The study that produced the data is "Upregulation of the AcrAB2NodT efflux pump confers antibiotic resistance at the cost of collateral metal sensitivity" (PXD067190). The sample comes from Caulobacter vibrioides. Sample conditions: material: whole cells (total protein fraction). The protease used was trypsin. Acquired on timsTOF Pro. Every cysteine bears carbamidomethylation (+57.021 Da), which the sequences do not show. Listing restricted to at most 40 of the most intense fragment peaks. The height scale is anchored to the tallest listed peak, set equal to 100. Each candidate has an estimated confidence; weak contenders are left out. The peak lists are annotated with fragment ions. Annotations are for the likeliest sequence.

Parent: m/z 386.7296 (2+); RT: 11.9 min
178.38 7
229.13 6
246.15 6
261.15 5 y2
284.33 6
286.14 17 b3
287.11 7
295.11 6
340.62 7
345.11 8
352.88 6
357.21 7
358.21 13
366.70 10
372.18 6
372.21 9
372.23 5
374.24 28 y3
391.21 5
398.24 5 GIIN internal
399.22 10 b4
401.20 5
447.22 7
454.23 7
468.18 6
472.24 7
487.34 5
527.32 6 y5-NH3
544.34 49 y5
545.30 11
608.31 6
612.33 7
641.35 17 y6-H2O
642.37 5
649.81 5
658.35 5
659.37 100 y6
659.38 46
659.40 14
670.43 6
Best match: LDGIINK
ID confidence: confident, 98%
Close rivals: none close
Mods: none
Theoretical neutral mass: 771.4491 Da
Mass error: -5.7 ppm
Intensity explained: 48%
Bonds covered: 5 of 6
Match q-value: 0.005
From protein: Glutamine synthetase (glnA, A0A290MIA0)
Residues: 380-386
Taxon: Caulobacter vibrioides
Precursor neutral mass: 771.445 Da
Termini: one end was not made by the enzyme
Order not shown by the fragments: N6-K7